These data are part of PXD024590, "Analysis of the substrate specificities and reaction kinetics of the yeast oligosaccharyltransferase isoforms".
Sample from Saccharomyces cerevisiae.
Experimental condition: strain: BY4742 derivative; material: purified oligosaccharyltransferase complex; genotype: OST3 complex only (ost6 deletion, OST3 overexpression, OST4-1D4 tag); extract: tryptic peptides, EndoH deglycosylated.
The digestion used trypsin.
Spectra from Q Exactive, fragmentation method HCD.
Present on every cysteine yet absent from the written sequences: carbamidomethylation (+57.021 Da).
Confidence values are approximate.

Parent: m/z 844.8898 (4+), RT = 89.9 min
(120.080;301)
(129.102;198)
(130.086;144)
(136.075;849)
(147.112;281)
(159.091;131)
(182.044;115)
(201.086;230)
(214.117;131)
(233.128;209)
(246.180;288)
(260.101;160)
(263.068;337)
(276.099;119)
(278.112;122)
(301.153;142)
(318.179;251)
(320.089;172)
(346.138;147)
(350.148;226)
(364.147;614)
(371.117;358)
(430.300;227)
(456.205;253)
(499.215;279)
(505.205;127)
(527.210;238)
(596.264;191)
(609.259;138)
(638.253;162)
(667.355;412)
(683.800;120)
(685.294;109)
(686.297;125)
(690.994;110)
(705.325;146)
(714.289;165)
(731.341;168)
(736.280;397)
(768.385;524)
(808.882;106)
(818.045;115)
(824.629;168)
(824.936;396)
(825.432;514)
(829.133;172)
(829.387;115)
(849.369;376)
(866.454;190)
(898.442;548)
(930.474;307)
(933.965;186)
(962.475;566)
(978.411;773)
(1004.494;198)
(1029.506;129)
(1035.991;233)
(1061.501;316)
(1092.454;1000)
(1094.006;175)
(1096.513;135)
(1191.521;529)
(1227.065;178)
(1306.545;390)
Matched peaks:
147.112,y1
246.180,y2
430.300,y4
667.355,y11++
768.385,y13++
898.442,y15++
933.965,y16++
962.475,y17++
1035.991,y18++
690.994,y18+++
371.117,b4
736.280,b7
849.369,b8
978.411,b9
1092.454,b10
1191.521,b11
596.264,b11++
1306.545,b12
129.102,y1-H2O
130.086,y1-NH3
930.474,y17-CH4SO++
201.086,int EA
214.117,int NV
263.068,int DM[Oxidation]
276.099,int M[Oxidation]GA
320.089,int DM[Oxidation]G
120.080,imm(F)
Best match: [Gln->pyro-Glu]-QGSDIDHLENVDM[Oxidation]GAM[Oxidation]ISDNRFDELEALVK - near certain, 99%
Modified residues: cyclisation to pyroglutamate on the N-terminus, oxidation on M13 and oxidation on M16
Elemental formula: C141H222N38O54S2
Monoisotopic mass: 3375.5235 Da
Precursor error: +2.0 ppm
Bond coverage: 15 of 29
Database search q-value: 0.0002
Source protein: Putative aldehyde dehydrogenase-like protein YHR039C (MSC7, P38694)
Protein positions: 420-449
Precursor neutral mass: 3375.530 Da